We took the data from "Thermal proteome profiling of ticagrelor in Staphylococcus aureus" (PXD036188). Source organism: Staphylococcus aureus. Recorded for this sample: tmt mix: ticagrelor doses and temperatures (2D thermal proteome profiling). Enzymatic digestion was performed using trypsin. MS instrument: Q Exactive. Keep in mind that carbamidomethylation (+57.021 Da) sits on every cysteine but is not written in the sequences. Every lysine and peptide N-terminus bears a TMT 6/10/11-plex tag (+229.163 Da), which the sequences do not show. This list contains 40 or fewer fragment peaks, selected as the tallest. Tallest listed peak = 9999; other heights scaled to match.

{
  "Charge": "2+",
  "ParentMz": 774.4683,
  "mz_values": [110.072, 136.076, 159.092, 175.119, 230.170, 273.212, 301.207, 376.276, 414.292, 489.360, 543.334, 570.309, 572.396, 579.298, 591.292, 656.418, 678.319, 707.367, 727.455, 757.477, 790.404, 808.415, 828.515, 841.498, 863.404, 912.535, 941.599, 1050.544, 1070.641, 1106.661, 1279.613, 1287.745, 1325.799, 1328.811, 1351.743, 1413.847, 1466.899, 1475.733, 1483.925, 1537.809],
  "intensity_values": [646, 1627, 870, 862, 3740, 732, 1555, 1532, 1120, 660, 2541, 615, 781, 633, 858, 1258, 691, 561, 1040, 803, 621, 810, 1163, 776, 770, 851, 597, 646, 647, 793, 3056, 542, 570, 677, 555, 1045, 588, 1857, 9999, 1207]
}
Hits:
1. AIEIANAM(ox)LK, high
Modifications: oxidation on M8; Mass error: +4.0 ppm; Explained intensity: 39%; Bonds covered: 9 of 9; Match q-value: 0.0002; Precursor neutral mass: 1546.922 Da
Assigned peaks:
| m/z | ion |
|---|---|
| 376.28 | y1 |
| 489.36 | y2 |
| 301.21 | b1 |
| 414.29 | b2 |
| 543.33 | b3 |
| 656.42 | b4 |
| 727.46 | b5 |
| 841.50 | b6 |
| 912.54 | b7 |
| 572.40 | y3-64 |
| 757.48 | y5-64 |
| 828.52 | y6-64 |
| 941.60 | y7-64 |
| 1070.64 | y8-64 |
| 273.21 | a1 |
| 230.17 | intact tag |